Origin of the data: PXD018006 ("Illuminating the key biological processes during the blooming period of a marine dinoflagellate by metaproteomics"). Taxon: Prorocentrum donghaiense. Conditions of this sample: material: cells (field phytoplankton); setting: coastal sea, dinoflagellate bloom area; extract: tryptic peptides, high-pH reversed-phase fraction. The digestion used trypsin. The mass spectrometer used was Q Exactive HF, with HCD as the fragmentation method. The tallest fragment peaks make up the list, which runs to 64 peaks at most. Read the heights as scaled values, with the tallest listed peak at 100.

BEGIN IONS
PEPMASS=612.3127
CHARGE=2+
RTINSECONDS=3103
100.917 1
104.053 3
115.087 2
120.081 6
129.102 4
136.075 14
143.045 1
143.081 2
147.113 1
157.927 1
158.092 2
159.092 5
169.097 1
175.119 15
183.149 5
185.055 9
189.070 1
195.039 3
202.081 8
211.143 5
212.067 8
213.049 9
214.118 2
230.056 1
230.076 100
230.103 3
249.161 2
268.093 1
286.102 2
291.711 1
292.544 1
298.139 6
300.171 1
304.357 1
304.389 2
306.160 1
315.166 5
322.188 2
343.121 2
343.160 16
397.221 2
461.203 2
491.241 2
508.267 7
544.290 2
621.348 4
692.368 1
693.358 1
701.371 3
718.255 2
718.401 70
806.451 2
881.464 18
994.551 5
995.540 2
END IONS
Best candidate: DNLYPLWFR (99%)
Modified residues: none
Formula: C60H82N14O14
Monoisotopic mass: 1222.6135 Da
Mass error: -2.2 ppm
Explained intensity: 82%
Bond coverage: 7 of 8
Observed mass: 1222.611 Da
Order not fixed by the main ion series: D1-N2
Ions assigned: y(1)+ (175.119), y(2)+ (322.188), y(3)+ (508.267), y(4)+ (621.348), y(5)+ (718.401), y(6)+ (881.464), y(7)+ (994.551), b(2)+ (230.076), b(3)+ (343.160), y(1)-NH3+ (158.092), y(3)-NH3+ (491.241), y(5)-NH3+ (701.371), b(2)-H2O+ (212.067), b(2)-NH3+ (213.049), a(2)+ (202.081), a(3)+ (315.166), PL-CO internal (183.149), PL internal (211.143), LW internal (300.171), PLW internal (397.221), PLWF internal (544.290), imm(F) (120.081), imm(Y) (136.075), imm(W) (159.092)